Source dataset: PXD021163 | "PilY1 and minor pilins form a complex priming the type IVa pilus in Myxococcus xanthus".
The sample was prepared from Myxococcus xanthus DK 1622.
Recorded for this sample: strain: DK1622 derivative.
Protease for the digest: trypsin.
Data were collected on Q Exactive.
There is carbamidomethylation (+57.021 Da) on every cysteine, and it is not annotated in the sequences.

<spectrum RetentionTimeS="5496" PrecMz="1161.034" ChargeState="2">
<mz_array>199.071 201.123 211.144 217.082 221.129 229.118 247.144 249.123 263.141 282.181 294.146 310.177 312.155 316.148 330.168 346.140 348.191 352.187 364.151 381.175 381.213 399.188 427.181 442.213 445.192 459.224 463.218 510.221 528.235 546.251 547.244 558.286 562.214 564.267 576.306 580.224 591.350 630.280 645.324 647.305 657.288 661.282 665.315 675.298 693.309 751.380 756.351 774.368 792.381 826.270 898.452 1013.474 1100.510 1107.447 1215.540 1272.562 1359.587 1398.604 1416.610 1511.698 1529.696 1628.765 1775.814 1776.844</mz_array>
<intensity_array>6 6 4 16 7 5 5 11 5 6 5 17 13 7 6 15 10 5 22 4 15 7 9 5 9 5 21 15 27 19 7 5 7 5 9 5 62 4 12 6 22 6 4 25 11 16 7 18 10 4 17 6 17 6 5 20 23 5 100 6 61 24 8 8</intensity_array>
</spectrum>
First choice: ESIDTFVIGSGDSDFCPLAYK - confident
PTMs: only the fixed ones
Chemical formula: C103H153N23O36S
Calculated monoisotopic mass: 2320.0569 Da
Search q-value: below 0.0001
Order not fixed by the main ion series: E1-S2, P17-L18, Y20-K21
Fragment ions:
b2-H2O: 199.071
SI internal: 201.123
PL internal: 211.144
b2: 217.082
TF-CO internal: 221.129
ID internal: 229.118
FV internal: 247.144
TF internal: 249.123
PLA internal: 282.181
y2: 310.177
b3-H2O: 312.155
SID internal: 316.148
b3: 330.168
DTF-H2O internal: 346.140
TFV internal: 348.191
DTF internal: 364.151
y3: 381.213
b4-H2O: 427.181
CPLA internal: 442.213
b4: 445.192
DTFV internal: 463.218
b5-H2O: 528.235
y5: 591.350
a6: 665.315
b6-H2O: 675.298
b6: 693.309
y6: 751.380
y14-H2O^2: 756.351
b7-H2O: 774.368
b7: 792.381
y7: 898.452
y8: 1013.474
y9: 1100.510
y10: 1215.540
y11: 1272.562
y12: 1359.587
y13-H2O: 1398.604
y13: 1416.610
y14-H2O: 1511.698
y14: 1529.696
y15: 1628.765
y16: 1775.814